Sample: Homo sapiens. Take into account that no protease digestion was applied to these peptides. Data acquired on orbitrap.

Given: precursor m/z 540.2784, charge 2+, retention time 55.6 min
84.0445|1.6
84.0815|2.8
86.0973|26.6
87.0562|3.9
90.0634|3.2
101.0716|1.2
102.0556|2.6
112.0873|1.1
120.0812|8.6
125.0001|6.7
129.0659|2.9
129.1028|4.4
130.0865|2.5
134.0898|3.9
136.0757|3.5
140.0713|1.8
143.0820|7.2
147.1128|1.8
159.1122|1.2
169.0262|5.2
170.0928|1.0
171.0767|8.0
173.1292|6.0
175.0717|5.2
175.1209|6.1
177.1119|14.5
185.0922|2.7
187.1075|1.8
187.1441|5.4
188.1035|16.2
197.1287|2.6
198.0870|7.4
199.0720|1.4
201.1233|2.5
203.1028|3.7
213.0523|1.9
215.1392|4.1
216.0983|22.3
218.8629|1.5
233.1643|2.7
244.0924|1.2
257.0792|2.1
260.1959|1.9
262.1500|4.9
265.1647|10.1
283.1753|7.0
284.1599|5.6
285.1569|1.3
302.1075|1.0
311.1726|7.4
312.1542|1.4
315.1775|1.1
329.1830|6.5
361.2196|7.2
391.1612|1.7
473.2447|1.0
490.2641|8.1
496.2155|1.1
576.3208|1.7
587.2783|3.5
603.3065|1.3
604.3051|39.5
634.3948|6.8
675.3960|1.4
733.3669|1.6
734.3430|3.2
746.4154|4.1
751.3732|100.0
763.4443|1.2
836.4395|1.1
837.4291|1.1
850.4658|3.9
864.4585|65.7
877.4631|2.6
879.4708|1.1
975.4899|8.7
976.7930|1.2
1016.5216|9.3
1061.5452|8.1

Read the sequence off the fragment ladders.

Precursor m/z 540.2784 at 2+ works out to 1078.542 Da neutral mass.

y ladder (C-terminus first), start = water + proton (19.018):
y1 175.1209: +156.1031 = R
y2 262.1500: +87.0291 = S
y3 361.2196: +99.0696 = V
y4 490.2641: +129.0445 = E
y5 604.3051: +114.0410 = N
y6 751.3732: +147.0681 = F
y7 864.4585: +113.0853 = L/I
Delta (MH+ - last y): 215.09 = a gap, perhaps N + T, or Q + S

b ladder as read from the N-terminus, with a proton (1.007) as the base:
b2 216.0983: +215.0910 = a gap, perhaps N + T, or Q + S
b3 329.1830: +113.0847 = L/I

From these steps alone: [215.0910]LFNEVSR. L is written for L/I.

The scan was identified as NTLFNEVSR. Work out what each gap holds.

Gap 215.0910 -> NT (215.091)
The peptide's calculated mass is 1078.541 Da.

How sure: almost certain, 99%
Marked peaks: y1 (175.1209) | y2 (262.1500) | y3 (361.2196) | y4 (490.2641) | y5 (604.3051) | y6 (751.3732) | y7 (864.4585) | b2 (216.0983) | b3 (329.1830) | y5-NH3 (587.2783) | y6-H2O (733.3669) | y6-NH3 (734.3430) | b2-H2O (198.0870) | b2-NH3 (199.0720) | b3-H2O (311.1726) | b3-NH3 (312.1542) | a1 (87.0562) | a2 (188.1035) | internal VS-CO (159.1122) | internal VS (187.1075) | internal TL-CO (187.1441) | internal TL-H2O (197.1287) | internal TL (215.1392) | internal NE (244.0924) | internal FNE (391.1612) | E-H2O immonium (84.0445) | L/I immonium (86.0973) | E immonium (102.0556) | R-NH3 immonium (112.0873) | F immonium (120.0812)